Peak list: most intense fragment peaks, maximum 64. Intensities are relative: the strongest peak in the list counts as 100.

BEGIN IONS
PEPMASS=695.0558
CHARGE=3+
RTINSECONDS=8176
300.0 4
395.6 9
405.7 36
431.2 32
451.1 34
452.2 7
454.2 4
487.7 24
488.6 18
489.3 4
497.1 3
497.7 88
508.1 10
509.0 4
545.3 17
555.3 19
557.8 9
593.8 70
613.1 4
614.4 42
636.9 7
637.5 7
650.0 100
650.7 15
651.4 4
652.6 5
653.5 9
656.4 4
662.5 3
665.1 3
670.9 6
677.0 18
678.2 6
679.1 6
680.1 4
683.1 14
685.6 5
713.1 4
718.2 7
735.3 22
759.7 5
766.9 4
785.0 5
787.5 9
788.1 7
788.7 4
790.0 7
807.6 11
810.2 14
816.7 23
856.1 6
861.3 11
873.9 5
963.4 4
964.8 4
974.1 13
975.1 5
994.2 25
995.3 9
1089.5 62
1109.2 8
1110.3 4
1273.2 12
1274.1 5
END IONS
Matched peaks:
mz,ion
451.1,y1 +K(tmtpro)
614.4,y2 +Y
713.1,y3 +V
810.2,y4 +P
405.7,y4++
994.2,y6 +PS
497.7,y6++
1109.2,y7 +D
555.3,y7++
677.0,b4
790.0,b5 +L
395.6,b5++
861.3,b6 +A
431.2,b6++
974.1,b7 +L
487.7,b7++
1089.5,b8 +D
545.3,b8++
593.8,b9++ +P
1273.2,b10 +S
685.6,b11++ +P
735.3,b12++ +V
816.7,b13++ +Y
452.2,y1 13C
678.2,b4 13C
975.1,b7 13C
995.3,y6 13C
1110.3,y7 13C
1274.1,b10 13C
Shortlist: {"(tmtpro)-DGAELALDPSPVYK(tmtpro)": "99%"}
Modified residues: a TMTpro tag on the N-terminus and a TMTpro tag on K14; Mass error: -1.8 ppm; Share of listed intensity explained: 67%; Backbone bonds with an ion: 10 of 13; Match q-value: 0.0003; Neutral mass: 2082.146 Da; Order not shown by the fragments: D1-E4

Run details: This sample is of Bacillus phage SPO1 origin. Sample details: material: phage-infected cell lysate; extract: soluble protein after heat treatment (PISA); multiplexed conditions: buffer control, 3′3′-cGAMP 200 µM, 3′3′-cGG 200 µM; heat gradient 48–58 °C. The peptides come from proteins digested with trypsin. Data were collected with CID fragmentation on Orbitrap Eclipse. Fragment tolerance: 0.5 m/z.